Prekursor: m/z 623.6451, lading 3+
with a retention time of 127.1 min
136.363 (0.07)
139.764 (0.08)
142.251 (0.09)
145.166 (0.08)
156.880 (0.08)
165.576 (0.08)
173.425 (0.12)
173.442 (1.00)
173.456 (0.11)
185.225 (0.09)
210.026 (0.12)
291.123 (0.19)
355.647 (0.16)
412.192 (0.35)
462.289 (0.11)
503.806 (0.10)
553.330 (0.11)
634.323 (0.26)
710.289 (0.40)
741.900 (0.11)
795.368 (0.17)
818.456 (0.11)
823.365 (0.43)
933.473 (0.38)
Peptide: GRHDDELIDALMDQLK 90%
Chemical formula: C78H129N23O28S
Theoretical neutral mass: 1867.9098 Da
Precursor error: +2.0 ppm
Backbone bonds with an ion: 6 of 15
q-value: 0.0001
Organism: Mus musculus
Order not shown by the fragments: G1-D5, A10-L11, M12-K16
Marked peaks:
136.363 (0.07) [none]
139.764 (0.08) [none]
142.251 (0.09) [none]
145.166 (0.08) [none]
156.880 (0.08) [none]
165.576 (0.08) [none]
173.425 (0.12) [none]
173.442 (1.00) [none]
173.456 (0.11) [none]
185.225 (0.09) [none]
210.026 (0.12) [none]
291.123 (0.19) [b5^2+]
355.647 (0.16) [b6^2+]
412.192 (0.35) [b7^2+]
462.289 (0.11) [none]
503.806 (0.10) [none]
553.330 (0.11) [none]
634.323 (0.26) [y5]
710.289 (0.40) [b6]
741.900 (0.11) [none]
795.368 (0.17) [none]
818.456 (0.11) [y7]
823.365 (0.43) [b7]
933.473 (0.38) [y8]

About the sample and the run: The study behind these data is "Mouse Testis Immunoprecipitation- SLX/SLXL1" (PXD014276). The sample is from Mus musculus. Experimental condition: material: testis lysate; treatment: SLX/SLXL1 antibody immunoprecipitation. Enzyme used for proteolysis: trypsin. Fragmentation was done with HCD.